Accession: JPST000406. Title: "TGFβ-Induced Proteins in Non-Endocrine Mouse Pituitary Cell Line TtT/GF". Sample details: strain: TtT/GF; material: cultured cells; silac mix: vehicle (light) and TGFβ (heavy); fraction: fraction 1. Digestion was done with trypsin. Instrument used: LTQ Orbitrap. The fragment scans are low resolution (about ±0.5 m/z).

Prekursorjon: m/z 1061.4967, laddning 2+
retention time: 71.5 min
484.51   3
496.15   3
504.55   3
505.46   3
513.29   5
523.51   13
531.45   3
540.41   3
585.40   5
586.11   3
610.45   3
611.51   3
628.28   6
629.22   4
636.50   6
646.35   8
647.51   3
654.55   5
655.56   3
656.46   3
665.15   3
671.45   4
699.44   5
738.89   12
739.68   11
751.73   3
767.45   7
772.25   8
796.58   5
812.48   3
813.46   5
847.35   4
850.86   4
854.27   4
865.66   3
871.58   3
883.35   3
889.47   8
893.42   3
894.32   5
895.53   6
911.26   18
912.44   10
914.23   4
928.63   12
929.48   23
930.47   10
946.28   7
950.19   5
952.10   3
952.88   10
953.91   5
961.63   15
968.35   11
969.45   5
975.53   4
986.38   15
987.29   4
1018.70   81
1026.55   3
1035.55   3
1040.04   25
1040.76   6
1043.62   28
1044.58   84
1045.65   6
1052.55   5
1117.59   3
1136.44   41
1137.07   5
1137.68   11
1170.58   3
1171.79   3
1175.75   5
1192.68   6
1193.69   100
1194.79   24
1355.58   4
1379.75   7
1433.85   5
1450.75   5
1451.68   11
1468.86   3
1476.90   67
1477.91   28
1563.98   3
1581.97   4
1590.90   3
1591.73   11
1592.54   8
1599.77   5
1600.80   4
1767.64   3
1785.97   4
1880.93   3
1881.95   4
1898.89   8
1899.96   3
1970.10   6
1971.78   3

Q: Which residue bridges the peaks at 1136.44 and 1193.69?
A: The two peaks differ by 57.25; this matches glycine (G), residue mass 57.02.

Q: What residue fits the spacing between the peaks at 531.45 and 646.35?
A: The step is 114.90; aspartate (D) has residue mass 115.03 and matches it.

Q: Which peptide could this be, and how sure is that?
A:
* EATNDDPWGPSGQLMGEIAK[+6.0201] (prob. 0.99)

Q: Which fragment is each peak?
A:
* 523.51 = y5
* 654.55 = y6
* 767.45 = y7
* 895.53 = y8
* 1136.44 = y11
* 1193.69 = y12
* 1379.75 = y13
* 1476.90 = y14
* 738.89 = y14²⁺
* 1591.73 = y15
* 961.63 = y18²⁺
* 531.45 = b5
* 646.35 = b6
* 929.48 = b8
* 986.38 = b9
* 1170.58 = b11
* 1355.58 = b13
* 1468.86 = b14
* 1599.77 = b15
* 1785.97 = b17
* 1898.89 = b18
* 1970.10 = b19
* 505.46 = y5-H2O
* 636.50 = y6-H2O
* 1175.75 = y12-H2O
* 513.29 = b5-H2O
* 628.28 = b6-H2O
* 968.35 = b9-H2O
* 1450.75 = b14-H2O
* 1451.68 = b14-NH3
* 1880.93 = b18-H2O
* 911.26 = y17²⁺ or b8-H2O
* 952.88 = y9 or y18-H2O²⁺
* 647.51 = b6+i
* 655.56 = y6+i
* 930.47 = b8+i
* 987.29 = b9+i
* 1194.79 = y12+i
* 1477.91 = y14+i
* 1592.54 = y15+i
* 1600.80 = b15+i
* 1899.96 = b18+i

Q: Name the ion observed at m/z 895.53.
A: m/z 895.53 = y8; the last 8 residues (QLMGEIAK), charge 1+.

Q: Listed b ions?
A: b5, b6, b8, b9, b11, b13, b14, b15, b17, b18 and b19.